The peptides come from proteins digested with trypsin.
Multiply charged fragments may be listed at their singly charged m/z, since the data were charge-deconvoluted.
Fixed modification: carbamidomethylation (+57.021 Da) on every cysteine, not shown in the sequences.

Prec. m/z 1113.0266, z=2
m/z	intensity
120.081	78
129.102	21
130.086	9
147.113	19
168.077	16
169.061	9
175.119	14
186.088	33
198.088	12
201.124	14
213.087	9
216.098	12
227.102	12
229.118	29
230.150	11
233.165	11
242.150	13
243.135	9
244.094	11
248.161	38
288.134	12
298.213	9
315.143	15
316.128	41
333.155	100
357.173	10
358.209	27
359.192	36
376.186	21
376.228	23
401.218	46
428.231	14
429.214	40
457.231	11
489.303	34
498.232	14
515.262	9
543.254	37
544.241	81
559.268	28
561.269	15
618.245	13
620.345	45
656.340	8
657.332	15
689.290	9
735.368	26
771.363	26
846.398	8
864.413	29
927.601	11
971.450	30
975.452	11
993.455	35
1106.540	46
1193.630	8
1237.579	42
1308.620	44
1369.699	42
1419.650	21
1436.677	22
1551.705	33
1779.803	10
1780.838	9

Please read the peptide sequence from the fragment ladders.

The 2+ precursor at m/z 1113.0266 corresponds to a neutral mass of 2224.039 Da.

y series, read from the C-terminus, beginning at water plus a proton (19.018):
y1 147.113: +128.095 = K
y2 248.161: +101.048 = T
y4 489.303: +241.142 = a gap that fits L/I + Q (order open)
y5 620.345: +131.042 = M
y6 735.368: +115.023 = D
y7 864.413: +129.045 = E
y8 993.455: +129.042 = E
y9 1106.540: +113.085 = L/I
y10 1237.579: +131.039 = M
y11 1308.620: +71.041 = A
y12 1436.677: +128.057 = Q
y13 1551.705: +115.028 = D
y15 1779.803: +228.098 = a gap that fits D + L/I, or E + V, or M + P, or N + N (order open)
Whole peptide (MH+) minus the last y ion: 445.24 = a gap, left open

Starting from a proton (1.007), the b series reads from the N-terminus:
b2 186.088: +185.081 = a gap that fits A + N, or G + Q (order open)
b3 333.155: +147.067 = F
b5 561.269: +228.114 = a gap that fits D + L/I, or E + V (order open)

Across the two ladders, b 333.155 to the complement of y 1779.803: 113.10 = L/I
Across the two ladders, b 561.269 to the complement of y 1779.803: 115.02 = D
Across the two ladders, b 561.269 to the complement of y 1551.705: 113.08 = L/I

So far the sequence reads (185.081 Da)FLDLDQAMLEEDM(241.142 Da)TK, with masses in place of the unread parts. Read L as L or I.

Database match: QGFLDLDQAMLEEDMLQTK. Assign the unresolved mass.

185.081 = QG (calculated 185.080)
241.142 = LQ (calculated 241.143)
The peptide's calculated mass is 2224.039 Da.

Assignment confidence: almost certain, 99%
Matched peaks: y(1) 147.113, y(2) 248.161, y(4) 489.303, y(5) 620.345, y(6) 735.368, y(7) 864.413, y(8) 993.455, y(9) 1106.540, y(10) 1237.579, y(11) 1308.620, y(12) 1436.677, y(13) 1551.705, y(15) 1779.803, b(2) 186.088, b(3) 333.155, b(5) 561.269, y(1)-H2O 129.102, y(1)-NH3 130.086, y(2)-H2O 230.150, y(3)-H2O 358.209, y(3)-NH3 359.192, y(7)-H2O 846.398, y(8)-H2O 975.452, y(12)-NH3 1419.650, b(2)-H2O 168.077, b(2)-NH3 169.061, b(3)-H2O 315.143, b(3)-NH3 316.128, b(4)-H2O 428.231, b(4)-NH3 429.214, b(5)-H2O 543.254, b(5)-NH3 544.241, b(6)-H2O 656.340, b(7)-H2O 771.363, b(9)-NH3 971.450, int LD-CO 201.124, int DQ-CO 216.098, int LD 229.118, int LQ 242.150, int LE 243.135, int DQ 244.094, int FLD 376.186, int LDLD 457.231, imm. F 120.081